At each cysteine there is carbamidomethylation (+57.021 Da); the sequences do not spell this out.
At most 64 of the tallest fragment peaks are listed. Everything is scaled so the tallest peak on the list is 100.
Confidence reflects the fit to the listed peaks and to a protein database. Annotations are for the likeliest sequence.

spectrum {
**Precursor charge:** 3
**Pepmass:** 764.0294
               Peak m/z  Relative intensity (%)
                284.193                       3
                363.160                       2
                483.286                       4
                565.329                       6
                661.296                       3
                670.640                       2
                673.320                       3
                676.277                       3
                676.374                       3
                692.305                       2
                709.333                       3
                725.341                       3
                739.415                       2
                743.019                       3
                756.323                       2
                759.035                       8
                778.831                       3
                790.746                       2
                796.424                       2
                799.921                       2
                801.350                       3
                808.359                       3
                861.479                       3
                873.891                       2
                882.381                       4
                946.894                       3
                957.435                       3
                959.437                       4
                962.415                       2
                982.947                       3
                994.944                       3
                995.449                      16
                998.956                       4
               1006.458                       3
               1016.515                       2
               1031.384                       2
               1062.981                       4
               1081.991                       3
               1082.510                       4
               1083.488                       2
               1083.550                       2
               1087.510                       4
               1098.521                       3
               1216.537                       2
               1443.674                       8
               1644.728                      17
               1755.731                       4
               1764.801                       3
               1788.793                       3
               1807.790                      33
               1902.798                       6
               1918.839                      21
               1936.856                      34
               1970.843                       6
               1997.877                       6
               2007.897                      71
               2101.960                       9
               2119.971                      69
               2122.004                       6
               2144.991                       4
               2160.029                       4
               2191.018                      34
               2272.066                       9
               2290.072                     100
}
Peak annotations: 284.193 (b3); 483.286 (b5); 565.329 (y5); 661.296 (b12^2+); 676.374 (y6-17); 959.437 (y16-18^2+); 994.944 (y17-18^2+); 995.449 (y17-17^2+); 998.956 (b18^2+); 1083.550 (y9); 1087.510 (y19-17^2+); 1644.728 (y14); 1807.790 (y15); 1918.839 (y16-17); 2101.960 (y18-18); 2119.971 (y18); 2191.018 (y19); 2290.072 (prec)
Matches:
1. VALAQYSDALHNEFQLGTFK and a calcium ion in place of two protons (+37.947 Da), position not fixed by the fragments	low
Measured neutral mass: 2289.066 Da

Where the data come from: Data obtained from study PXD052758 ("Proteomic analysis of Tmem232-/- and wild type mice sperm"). organism=Mus musculus. Proteolysis was carried out with trypsin. The peptides were measured on timsTOF Pro. Processing: isotope clusters collapsed and converted to charge 1; other peaks left as measured.